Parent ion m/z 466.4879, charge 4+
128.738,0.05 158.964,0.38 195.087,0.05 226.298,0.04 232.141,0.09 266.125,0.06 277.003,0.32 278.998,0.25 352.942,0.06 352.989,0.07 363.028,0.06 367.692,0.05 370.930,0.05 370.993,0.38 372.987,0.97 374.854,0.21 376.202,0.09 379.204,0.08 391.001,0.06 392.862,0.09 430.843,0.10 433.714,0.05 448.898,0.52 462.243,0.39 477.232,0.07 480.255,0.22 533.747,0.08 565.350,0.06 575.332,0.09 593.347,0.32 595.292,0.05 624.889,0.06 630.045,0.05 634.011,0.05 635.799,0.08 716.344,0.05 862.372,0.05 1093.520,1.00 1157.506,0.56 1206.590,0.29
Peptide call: HGALTLLGM[Oxidation]SDRPHEGR 99%
Modifications: oxidation on M9; Molecular formula: C77H127N27O25S; Explained intensity: 34%; Residues the ladder does not order: H1-G2, G8-M9, P13-E15, G16-R17
What each peak is: 195.09: b2, 232.14: y2, 266.13: b3, 367.69: y6-NH3++, 376.20: y6++, 379.20: b4, 433.71: y7++, 462.24: b5-H2O, 477.23: y8++, 480.26: b5, 575.33: b6-H2O, 593.35: b6, 595.29: y5, 635.80: y11++, 1157.51: y10, 1206.59: y11-CH4SO

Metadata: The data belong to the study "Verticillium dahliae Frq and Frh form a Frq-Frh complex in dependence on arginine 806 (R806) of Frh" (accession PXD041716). Sampled organism(s): Verticillium dahliae JR2. Sample conditions: strain: JR2; material: mycelium; medium: simulated xylem medium; time: 2 days; extract: GFP pull-down eluate. Digestion was done with trypsin. Spectra were acquired on Q Exactive HF. Fragment m/z values are singly charged equivalents where a charge could be assigned, and as recorded otherwise.